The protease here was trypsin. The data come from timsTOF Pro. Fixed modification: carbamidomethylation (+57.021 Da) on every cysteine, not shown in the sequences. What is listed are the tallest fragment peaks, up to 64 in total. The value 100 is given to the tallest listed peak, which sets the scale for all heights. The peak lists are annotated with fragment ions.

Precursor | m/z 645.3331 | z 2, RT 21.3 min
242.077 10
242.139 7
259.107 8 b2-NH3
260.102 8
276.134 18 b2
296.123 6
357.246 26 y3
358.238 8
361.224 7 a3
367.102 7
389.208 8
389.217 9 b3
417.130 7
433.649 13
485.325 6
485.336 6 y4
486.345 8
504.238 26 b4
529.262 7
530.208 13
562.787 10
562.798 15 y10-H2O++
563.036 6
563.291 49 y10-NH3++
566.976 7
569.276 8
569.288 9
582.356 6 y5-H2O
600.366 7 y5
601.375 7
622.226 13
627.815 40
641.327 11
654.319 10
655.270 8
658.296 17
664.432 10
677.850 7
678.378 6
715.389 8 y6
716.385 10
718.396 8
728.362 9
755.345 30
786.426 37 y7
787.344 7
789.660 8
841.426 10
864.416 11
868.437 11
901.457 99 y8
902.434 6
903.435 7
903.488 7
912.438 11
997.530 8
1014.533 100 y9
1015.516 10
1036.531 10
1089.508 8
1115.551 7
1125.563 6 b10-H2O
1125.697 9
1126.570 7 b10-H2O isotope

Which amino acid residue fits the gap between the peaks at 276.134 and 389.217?
Peak-to-peak difference 113.083; matches leucine or isoleucine (L/I), residue mass 113.084.

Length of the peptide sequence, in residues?
It has 11 residues.

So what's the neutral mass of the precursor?
1288.652 Da, which is the difference m/z − 1.00728 multiplied by 2.

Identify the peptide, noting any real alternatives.
FQLDAN(deam)DKPLK [99%]

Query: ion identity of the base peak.
For m/z 1014.533, the assignment is y9: the last 9 residues (LDANDKPLK), charge 1+.

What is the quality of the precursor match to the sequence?
Error in ppm: -11.4 (calculated m/z 645.3404).